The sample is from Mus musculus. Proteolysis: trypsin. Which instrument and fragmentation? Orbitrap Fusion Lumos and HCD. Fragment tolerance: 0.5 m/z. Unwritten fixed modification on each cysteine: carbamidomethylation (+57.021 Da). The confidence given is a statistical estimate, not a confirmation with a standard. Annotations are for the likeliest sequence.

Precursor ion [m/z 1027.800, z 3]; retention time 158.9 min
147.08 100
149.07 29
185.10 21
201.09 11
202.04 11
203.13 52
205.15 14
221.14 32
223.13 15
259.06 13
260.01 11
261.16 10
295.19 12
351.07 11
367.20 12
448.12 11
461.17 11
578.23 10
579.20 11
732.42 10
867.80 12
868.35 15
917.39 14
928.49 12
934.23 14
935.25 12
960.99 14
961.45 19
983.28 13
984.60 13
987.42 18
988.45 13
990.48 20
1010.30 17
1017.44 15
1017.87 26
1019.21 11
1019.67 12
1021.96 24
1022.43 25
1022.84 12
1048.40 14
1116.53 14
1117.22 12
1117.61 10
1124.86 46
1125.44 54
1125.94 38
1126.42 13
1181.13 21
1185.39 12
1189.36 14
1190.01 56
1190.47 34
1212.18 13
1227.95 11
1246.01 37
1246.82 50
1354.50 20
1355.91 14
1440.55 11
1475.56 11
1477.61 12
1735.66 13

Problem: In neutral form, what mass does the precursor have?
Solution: Evaluating 3 × (m/z − 1.00728) gives 3080.378 Da.

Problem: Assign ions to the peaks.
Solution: {"147.08": "y1", "185.10": "b2-NH3", "202.04": "b2", "259.06": "b3", "461.17": "y4", "579.20": "y14^3", "868.35": "y14^2", "917.39": "y15^2 or b17-H2O^2", "960.99": "y16^2 or y25^3", "983.28": "b18^2", "1017.87": "y17^2", "1021.96": "parent-H2O^3", "1048.40": "b10", "1125.44": "y19^2", "1190.01": "y20^2", "1246.01": "y21^2", "1246.82": "b22^2", "1354.50": "y23^2", "1440.55": "y25^2"}

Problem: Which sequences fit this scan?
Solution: NSGDGCLESQLSVFLDEICHETELSNK (confidence 99%)